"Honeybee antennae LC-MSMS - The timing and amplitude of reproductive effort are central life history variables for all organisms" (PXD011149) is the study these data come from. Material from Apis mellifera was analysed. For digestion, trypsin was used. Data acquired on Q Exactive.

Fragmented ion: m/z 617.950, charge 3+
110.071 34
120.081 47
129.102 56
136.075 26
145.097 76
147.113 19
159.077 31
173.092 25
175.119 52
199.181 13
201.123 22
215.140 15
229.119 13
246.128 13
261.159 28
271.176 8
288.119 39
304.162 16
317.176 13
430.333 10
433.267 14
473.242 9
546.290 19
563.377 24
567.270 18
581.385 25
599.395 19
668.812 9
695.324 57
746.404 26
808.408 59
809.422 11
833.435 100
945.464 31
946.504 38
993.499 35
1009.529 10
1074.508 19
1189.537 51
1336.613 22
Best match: TADDIFDEHLQNFMR, 99%
Monoisotopic mass: 1850.8257 Da; Intensity explained: 53%; Backbone bonds with an ion: 10 of 14; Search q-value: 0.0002; Residues the ladder does not order: T1-A2, D4-I5, N12-M14
Annotated peaks:
- imm. H, 110.071
- imm. F, 120.081
- a2, 145.097
- b2, 173.092
- y1, 175.119
- int DI-28, 201.123
- int DI, 229.119
- int IF, 261.159
- b3, 288.119
- y7^2+, 473.242
- y4, 567.270
- y10^2+, 668.812
- y5, 695.324
- y6, 808.408
- y7, 945.464
- y8, 1074.508
- y9, 1189.537
- y10, 1336.613